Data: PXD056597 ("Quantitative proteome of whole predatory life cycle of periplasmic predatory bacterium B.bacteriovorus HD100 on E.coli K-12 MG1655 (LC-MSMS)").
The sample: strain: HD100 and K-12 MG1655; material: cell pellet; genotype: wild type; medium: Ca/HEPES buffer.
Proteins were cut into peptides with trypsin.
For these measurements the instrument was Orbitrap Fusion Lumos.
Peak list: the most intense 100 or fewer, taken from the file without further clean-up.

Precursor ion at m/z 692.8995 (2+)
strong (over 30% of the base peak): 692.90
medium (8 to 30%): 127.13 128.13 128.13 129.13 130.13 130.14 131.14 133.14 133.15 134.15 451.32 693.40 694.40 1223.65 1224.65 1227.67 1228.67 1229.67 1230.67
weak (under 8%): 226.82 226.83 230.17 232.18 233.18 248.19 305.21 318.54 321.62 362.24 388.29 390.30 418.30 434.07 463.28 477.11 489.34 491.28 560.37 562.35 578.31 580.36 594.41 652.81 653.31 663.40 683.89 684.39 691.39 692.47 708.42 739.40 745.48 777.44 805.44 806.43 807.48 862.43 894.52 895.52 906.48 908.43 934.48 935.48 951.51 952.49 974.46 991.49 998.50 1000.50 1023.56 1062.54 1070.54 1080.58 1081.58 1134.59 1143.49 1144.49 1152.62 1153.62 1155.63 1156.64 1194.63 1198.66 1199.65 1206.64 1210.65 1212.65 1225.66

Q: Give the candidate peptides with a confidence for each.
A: (+304.21)-GESLNEK(+304.21)
Estimated confidence: very likely

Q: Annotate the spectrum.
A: 451.32: y1; 580.36: y2; 807.48: y4; 894.52: y5; 1023.56: y6; 362.24: b1; 491.28: b2; 578.31: b3; 805.44: b5; 934.48: b6; 562.35: y2-H2O; 463.28: a2; 777.44: a5; 906.48: a6; 683.89: precursor-H2O²⁺; 684.39: precursor-NH3²⁺; 692.90: precursor²⁺; 305.21: whole tag; 127.13: tag reporter; 128.13: tag reporter; 128.13: tag reporter; 129.13: tag reporter; 130.13: tag reporter; 130.14: tag reporter; 131.14: tag reporter; 133.14: tag reporter; 133.15: tag reporter; 134.15: tag reporter; 693.40: precursor²⁺ M+1; 806.43: b5 M+1; 895.52: y5 M+1; 935.48: b6 M+1

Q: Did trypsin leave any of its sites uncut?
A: Zero.